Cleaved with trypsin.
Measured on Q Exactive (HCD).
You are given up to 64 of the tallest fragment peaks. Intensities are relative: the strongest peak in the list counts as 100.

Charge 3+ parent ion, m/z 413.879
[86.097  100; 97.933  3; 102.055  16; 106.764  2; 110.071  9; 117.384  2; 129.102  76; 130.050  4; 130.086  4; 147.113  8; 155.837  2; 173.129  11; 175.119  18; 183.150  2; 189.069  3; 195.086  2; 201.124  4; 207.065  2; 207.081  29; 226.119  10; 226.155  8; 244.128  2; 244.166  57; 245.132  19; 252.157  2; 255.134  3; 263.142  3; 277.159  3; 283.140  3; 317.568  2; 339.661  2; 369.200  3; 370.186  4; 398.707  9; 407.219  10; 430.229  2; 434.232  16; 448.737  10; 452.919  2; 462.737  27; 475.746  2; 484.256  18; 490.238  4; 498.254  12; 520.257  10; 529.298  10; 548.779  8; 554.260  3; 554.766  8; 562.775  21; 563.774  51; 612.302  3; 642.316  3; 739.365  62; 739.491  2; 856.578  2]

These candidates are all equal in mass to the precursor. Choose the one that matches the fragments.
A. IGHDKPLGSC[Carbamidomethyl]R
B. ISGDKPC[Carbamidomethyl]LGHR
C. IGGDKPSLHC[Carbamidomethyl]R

It is B, ISGDKPC[Carbamidomethyl]LGHR.

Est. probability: 99%
Identified fragments: imm(L/I) = 86.097, y6 = 739.365, y10 2+ = 563.774, y1 = 175.119, y7 2+ = 434.232, a2 = 173.129, y9 2+ = 520.257, imm(H) = 110.071, y10-H2O 2+ = 554.766, internal-KP = 226.155, y6 2+ = 370.186, b2 = 201.124, y3 = 369.200, y5 = 642.316, internal-DK = 244.128, internal-GH = 195.086